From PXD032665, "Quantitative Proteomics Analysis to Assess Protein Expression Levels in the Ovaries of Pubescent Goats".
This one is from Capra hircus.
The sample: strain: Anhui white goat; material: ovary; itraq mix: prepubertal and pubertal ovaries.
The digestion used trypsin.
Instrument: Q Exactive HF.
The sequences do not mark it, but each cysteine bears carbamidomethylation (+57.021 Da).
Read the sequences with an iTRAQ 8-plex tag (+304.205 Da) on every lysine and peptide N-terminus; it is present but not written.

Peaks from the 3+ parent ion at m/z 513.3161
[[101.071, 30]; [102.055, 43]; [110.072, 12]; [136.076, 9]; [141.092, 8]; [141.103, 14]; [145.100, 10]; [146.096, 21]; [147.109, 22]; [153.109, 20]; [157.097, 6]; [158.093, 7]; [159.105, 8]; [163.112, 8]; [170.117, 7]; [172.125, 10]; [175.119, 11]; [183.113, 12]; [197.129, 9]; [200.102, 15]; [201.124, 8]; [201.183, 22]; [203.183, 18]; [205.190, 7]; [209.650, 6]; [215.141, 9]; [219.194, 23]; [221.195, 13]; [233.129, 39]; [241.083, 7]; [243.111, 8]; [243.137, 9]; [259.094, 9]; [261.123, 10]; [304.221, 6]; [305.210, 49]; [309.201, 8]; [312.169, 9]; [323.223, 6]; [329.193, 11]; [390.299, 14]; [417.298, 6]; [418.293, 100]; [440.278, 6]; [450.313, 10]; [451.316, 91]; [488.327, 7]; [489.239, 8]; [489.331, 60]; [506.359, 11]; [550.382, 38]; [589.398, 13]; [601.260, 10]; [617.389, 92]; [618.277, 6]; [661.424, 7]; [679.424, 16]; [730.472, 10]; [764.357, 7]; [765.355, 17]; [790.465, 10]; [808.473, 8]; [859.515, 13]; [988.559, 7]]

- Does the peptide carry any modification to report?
  Nope.

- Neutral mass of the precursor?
  From (m/z − 1.00728) × 3 we get 1536.926 Da.

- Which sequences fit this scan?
  IAQLEEVK 99%

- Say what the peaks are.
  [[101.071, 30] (immonium Q); [102.055, 43] (immonium E); [110.072, 12] (?); [136.076, 9] (?); [141.092, 8] (?); [141.103, 14] (?); [145.100, 10] (?); [146.096, 21] (?); [147.109, 22] (?); [153.109, 20] (?); [157.097, 6] (?); [158.093, 7] (?); [159.105, 8] (?); [163.112, 8] (?); [170.117, 7] (?); [172.125, 10] (?); [175.119, 11] (?); [183.113, 12] (?); [197.129, 9] (?); [200.102, 15] (int(AQ)); [201.124, 8] (?); [201.183, 22] (?); [203.183, 18] (?); [205.190, 7] (?); [209.650, 6] (?); [215.141, 9] (?); [219.194, 23] (?); [221.195, 13] (?); [233.129, 39] (?); [241.083, 7] (?); [243.111, 8] (?); [243.137, 9] (?); [259.094, 9] (?); [261.123, 10] (?); [304.221, 6] (?); [305.210, 49] (intact tag); [309.201, 8] (?); [312.169, 9] (?); [323.223, 6] (?); [329.193, 11] (?); [390.299, 14] (a1); [417.298, 6] (?); [418.293, 100] (b1); [440.278, 6] (?); [450.313, 10] (?); [451.316, 91] (y1); [488.327, 7] (?); [489.239, 8] (?); [489.331, 60] (b2); [506.359, 11] (?); [550.382, 38] (y2); [589.398, 13] (a3); [601.260, 10] (?); [617.389, 92] (b3); [618.277, 6] (?); [661.424, 7] (?); [679.424, 16] (y3); [730.472, 10] (b4); [764.357, 7] (?); [765.355, 17] (?); [790.465, 10] (y4-H2O); [808.473, 8] (y4); [859.515, 13] (b5); [988.559, 7] (b6)]